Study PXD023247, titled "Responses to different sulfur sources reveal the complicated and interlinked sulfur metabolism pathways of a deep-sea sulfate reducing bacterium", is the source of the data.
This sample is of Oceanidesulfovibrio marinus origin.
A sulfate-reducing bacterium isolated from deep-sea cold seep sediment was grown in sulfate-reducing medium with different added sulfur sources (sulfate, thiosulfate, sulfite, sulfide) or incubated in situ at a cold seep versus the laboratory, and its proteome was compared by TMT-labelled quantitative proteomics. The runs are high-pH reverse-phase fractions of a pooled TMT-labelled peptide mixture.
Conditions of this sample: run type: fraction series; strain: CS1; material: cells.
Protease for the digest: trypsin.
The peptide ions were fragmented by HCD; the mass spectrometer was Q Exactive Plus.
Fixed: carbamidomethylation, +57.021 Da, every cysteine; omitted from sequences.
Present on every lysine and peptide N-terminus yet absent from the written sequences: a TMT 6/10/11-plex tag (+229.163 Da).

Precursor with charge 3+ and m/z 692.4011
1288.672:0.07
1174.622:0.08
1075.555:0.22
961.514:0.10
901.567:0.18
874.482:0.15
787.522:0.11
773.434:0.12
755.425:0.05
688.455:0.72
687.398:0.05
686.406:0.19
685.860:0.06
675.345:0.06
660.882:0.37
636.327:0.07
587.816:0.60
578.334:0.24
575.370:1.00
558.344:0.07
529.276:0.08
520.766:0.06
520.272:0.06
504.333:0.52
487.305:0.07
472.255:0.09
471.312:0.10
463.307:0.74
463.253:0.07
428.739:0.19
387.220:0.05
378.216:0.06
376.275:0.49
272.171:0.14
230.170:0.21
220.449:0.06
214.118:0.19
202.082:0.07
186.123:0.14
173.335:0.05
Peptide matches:
  IQSQSTSNVNVIAQK	confident
Mods: only the fixed ones
Molecular formula: C83[13C]8H157N23[15N]2O29
Calculated monoisotopic mass: 2074.1788 Da
Intensity explained: 61%
Residues whose order the peaks leave open: I1-Q2
Ions assigned:
mz,ion
376.28,y1
504.33,y2
575.37,y3
688.46,y4
787.52,y5
901.57,y6
471.31,b2
558.34,b3
686.41,b4
773.43,b5
874.48,b6
961.51,b7
1075.56,b8
1174.62,b9
1288.67,b10
487.31,y2-NH3
755.43,b5-H2O
186.12,internal-NV-CO
202.08,internal-SN
214.12,internal-NV
230.17,whole tag